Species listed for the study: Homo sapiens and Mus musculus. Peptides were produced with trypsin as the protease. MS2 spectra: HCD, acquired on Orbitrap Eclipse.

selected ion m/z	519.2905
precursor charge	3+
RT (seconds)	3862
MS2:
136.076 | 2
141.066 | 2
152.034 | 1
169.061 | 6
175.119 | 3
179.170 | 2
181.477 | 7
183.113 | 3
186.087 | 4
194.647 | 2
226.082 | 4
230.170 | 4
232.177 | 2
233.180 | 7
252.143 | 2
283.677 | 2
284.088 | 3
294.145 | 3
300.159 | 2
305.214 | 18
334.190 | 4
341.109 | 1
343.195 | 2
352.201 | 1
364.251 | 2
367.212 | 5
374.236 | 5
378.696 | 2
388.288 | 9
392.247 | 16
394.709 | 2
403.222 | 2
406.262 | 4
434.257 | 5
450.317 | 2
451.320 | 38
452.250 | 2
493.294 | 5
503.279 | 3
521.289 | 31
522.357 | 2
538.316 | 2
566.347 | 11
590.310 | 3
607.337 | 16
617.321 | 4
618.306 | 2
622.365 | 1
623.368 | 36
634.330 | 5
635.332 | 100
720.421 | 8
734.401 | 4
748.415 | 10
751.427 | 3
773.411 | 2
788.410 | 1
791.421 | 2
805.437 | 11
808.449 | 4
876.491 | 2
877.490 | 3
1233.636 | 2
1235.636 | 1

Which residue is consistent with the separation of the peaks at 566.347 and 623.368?
Gap 57.021: glycine (G), residue mass 57.021.

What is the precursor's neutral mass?
In daltons, 1554.850, from (m/z − 1.00728) × 3.

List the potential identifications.
(+304.21)-SENLGQGDK(+304.21)
Confidence in the match: almost certain, 99%

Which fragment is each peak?
451.320 y1, 566.347 y2, 283.677 y2++, 623.368 y3, 751.427 y4, 808.449 y5, 392.247 b1, 521.289 b2, 635.332 b3, 748.415 b4, 805.437 b5, 734.401 y4-NH3, 367.212 y4-H2O++, 791.421 y5-NH3, 503.279 b2-H2O, 617.321 b3-H2O, 618.306 b3-NH3, 788.410 b5-NH3, 364.251 a1, 493.294 a2, 607.337 a3, 720.421 a4, 186.087 internal GQ, 305.214 cleaved tag

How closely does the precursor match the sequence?
The deviation from the calculated m/z of 519.2906 is -0.1 ppm.

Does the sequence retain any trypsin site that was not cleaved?
Missed sites: 0.